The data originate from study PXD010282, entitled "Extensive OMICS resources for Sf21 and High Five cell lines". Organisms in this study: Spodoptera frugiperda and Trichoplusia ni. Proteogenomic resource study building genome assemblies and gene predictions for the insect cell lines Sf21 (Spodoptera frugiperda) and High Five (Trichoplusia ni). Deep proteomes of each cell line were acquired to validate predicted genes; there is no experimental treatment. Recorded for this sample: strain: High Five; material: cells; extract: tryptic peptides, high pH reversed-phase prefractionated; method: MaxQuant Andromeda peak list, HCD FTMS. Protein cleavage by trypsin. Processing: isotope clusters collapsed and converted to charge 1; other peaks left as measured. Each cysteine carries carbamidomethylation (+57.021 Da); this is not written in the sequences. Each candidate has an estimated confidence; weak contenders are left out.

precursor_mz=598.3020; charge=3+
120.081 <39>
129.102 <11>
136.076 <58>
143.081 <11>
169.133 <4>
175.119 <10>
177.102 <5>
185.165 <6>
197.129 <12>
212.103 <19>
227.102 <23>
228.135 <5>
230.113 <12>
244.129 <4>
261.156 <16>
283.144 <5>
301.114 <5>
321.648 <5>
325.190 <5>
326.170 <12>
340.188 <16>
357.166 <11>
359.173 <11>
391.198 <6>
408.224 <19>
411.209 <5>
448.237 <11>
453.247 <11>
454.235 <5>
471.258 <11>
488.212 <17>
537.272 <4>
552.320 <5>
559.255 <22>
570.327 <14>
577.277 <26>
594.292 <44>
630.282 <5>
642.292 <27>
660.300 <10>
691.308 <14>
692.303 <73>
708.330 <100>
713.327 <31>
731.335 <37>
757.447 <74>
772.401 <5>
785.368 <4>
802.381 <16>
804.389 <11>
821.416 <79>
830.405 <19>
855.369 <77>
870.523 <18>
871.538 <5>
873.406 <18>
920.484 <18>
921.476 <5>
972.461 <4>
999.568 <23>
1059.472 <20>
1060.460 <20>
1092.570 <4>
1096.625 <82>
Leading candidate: AAPNFEATAVINGEFNK
Confidence in the match: confident, 99%
Calculated mass: 1791.8792 Da; Bond coverage: 11 of 16; From protein: thioredoxin-dependent peroxiredoxin (LOC113495017, A0A7E5VM30); Taxon: Trichoplusia ni; Precursor neutral mass: 1791.884 Da; Order not fixed by the main ion series: P3-E6, N16-K17
Labelled peaks:
120.081 <39> Imm-F
129.102 <11> y1-H2O
136.076 <58> unknown
143.081 <11> b2
169.133 <4> unknown
175.119 <10> unknown
177.102 <5> unknown
185.165 <6> unknown
197.129 <12> unknown
212.103 <19> unknown
227.102 <23> unknown
228.135 <5> unknown
230.113 <12> unknown
244.129 <4> y2-NH3
261.156 <16> y2
283.144 <5> unknown
301.114 <5> int(NGE)
321.648 <5> unknown
325.190 <5> unknown
326.170 <12> unknown
340.188 <16> unknown
357.166 <11> unknown
359.173 <11> int(PNF)
391.198 <6> y3-NH3
408.224 <19> y3
411.209 <5> y7^2+
448.237 <11> unknown
453.247 <11> unknown
454.235 <5> unknown
471.258 <11> unknown
488.212 <17> int(PNFE)
537.272 <4> y4
552.320 <5> unknown
559.255 <22> int(PNFEA)
570.327 <14> unknown
577.277 <26> unknown
594.292 <44> y5
630.282 <5> b6
642.292 <27> unknown
660.300 <10> int(PNFEAT)
691.308 <14> y6-NH3
692.303 <73> unknown
708.330 <100> y6
713.327 <31> unknown
731.335 <37> unknown
757.447 <74> unknown
772.401 <5> unknown
785.368 <4> unknown
802.381 <16> b8
804.389 <11> y7-NH3
821.416 <79> y7
830.405 <19> unknown
855.369 <77> unknown
870.523 <18> unknown
871.538 <5> unknown
873.406 <18> b9
920.484 <18> y8
921.476 <5> unknown
972.461 <4> b10
999.568 <23> unknown
1059.472 <20> unknown
1060.460 <20> unknown
1092.570 <4> y10
1096.625 <82> unknown